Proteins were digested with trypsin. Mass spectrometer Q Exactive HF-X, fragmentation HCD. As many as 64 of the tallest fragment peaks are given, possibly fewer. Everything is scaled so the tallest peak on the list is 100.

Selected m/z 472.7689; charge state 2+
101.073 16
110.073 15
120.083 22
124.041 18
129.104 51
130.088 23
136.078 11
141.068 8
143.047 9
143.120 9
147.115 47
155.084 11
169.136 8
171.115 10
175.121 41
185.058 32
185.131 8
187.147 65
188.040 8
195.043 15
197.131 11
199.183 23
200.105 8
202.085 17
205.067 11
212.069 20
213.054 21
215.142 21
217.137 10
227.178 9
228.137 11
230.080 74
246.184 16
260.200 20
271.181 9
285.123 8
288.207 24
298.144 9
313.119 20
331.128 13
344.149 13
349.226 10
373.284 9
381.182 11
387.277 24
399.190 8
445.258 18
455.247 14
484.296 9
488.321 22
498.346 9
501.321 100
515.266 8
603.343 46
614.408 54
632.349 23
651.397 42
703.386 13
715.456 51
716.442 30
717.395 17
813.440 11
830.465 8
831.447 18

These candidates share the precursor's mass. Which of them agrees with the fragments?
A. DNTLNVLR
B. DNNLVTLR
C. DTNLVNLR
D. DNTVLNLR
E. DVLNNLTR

Option A.

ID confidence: 0.99
Peak labels:
| m/z | ion |
|---|---|
| 501.321 | y4 |
| 230.080 | b2 |
| 614.408 | y5 |
| 715.456 | y6 |
| 175.121 | y1 |
| 387.277 | y3 |
| 288.207 | y2 |
| 213.054 | b2-NH3 |
| 313.119 | b3-H2O |
| 212.069 | b2-H2O |
| 202.085 | a2 |
| 331.128 | b3 |
| 349.226 | y6-H2O²⁺ |
| 271.181 | y2-NH3 |
| 484.296 | y4-NH3 |